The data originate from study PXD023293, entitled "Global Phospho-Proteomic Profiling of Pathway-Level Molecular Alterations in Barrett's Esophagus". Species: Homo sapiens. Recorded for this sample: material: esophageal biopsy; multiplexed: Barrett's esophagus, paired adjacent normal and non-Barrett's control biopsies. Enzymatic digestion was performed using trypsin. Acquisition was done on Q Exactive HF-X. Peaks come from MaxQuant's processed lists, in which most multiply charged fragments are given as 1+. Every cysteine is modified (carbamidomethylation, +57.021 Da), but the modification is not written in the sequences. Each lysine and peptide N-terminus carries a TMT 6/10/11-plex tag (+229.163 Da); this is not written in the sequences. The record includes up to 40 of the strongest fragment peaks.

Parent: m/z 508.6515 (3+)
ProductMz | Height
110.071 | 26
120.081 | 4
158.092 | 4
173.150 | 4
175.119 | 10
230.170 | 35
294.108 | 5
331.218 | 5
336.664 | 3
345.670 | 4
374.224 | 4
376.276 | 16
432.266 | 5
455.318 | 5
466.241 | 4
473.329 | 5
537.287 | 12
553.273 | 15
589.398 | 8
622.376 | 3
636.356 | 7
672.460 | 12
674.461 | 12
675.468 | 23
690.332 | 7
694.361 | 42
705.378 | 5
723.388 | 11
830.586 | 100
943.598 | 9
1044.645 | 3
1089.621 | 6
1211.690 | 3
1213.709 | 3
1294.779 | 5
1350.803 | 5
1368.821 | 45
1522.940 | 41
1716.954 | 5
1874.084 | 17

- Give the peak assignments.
  y1+	376.28
y3+	830.59
b1+	331.22
b2+	432.27
b4+	694.36
F immonium	120.08
intact tag	230.17

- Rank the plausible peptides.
  TTFDPKK 85%

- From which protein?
  Plasma protease C1 inhibitor (SERPING1, P05155), residues 301 to 307.

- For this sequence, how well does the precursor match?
  m/z calculated: 508.6515. Resulting error: -0.1 ppm.